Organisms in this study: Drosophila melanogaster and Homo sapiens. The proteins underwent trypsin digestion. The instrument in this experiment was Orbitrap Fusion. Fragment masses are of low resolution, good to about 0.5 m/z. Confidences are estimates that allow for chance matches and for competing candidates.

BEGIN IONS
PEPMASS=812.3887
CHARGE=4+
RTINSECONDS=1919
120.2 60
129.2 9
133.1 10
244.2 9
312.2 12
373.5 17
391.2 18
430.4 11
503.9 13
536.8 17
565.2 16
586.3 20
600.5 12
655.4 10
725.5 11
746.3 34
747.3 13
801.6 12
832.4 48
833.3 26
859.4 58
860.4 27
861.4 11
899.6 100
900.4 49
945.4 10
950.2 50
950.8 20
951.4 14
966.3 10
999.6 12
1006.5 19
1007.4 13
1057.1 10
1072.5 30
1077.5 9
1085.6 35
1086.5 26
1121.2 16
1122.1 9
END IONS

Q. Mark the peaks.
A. 565.2 [y4], 832.4 [y7], 945.4 [y8], 801.6 [y13++], 899.6 [y15++], 950.2 [y16++], 999.6 [y17++], 1057.1 [y18++], 1085.6 [y19++], 1121.2 [y20++], 586.3 [b6], 746.3 [b7], 859.4 [b8], 430.4 [b8++], 1006.5 [b9], 503.9 [b9++], 1077.5 [b10], 725.5 [b14++], 120.2 [imm. F], 747.3 [b7 iso1], 833.3 [y7 iso1], 860.4 [b8 iso1], 1007.4 [b9 iso1]

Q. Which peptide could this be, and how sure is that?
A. KGETGIC[+57.0215]IFAGDVTPVDIMC[+57.0215]HLPAVC[+57.0215]EEK, 99%

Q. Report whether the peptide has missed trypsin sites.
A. Missed cleavage count: 1; located after K1.

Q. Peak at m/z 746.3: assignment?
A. The m/z 746.3 peak is b7, meaning the first 7 residues (KGETGIC), charge 1+.

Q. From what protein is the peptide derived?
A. H/ACA ribonucleoprotein complex subunit 2 (NHP2, Q9V3U2, Drosophila melanogaster), residues 80 to 108.